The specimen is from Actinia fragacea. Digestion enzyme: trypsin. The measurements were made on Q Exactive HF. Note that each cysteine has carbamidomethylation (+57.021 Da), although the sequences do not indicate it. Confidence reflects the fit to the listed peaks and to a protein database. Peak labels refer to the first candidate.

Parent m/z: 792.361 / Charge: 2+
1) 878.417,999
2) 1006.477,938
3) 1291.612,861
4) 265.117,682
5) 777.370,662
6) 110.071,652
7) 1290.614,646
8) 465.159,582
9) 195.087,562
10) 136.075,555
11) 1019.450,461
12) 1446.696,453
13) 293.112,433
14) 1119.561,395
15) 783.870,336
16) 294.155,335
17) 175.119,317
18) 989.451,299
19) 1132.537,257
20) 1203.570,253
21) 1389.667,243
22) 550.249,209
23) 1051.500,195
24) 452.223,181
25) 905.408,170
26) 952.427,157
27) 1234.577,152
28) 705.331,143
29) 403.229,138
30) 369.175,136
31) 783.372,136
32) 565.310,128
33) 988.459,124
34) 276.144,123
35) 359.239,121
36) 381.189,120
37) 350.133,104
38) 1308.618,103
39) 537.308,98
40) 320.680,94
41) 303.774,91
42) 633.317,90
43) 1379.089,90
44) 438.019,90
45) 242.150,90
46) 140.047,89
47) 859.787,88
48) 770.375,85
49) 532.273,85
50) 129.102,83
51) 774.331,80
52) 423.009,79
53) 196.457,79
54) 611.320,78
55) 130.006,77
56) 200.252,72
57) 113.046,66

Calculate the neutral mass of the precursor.
M = (m/z − 1.00728) × 2 = 1582.707 Da.

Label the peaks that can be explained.
y1: 175.119
y3: 403.229
y4: 532.273
y5: 633.317
y7: 777.370
y8: 878.417
y9: 1006.477
y10: 1119.561
y11: 1234.577
y12: 1291.612
b2: 293.112
b3: 350.133
b4: 465.159
y9-H2O: 988.459
y9-NH3: 989.451
a2: 265.117
internal-IQ: 242.150
imm Y: 136.075

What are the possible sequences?
YEGDIQTGSTELDR (confident, 99%)

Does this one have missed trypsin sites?
It has none.

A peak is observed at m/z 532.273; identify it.
It is y4 at m/z 532.273: the last 4 residues (ELDR), charge 1+.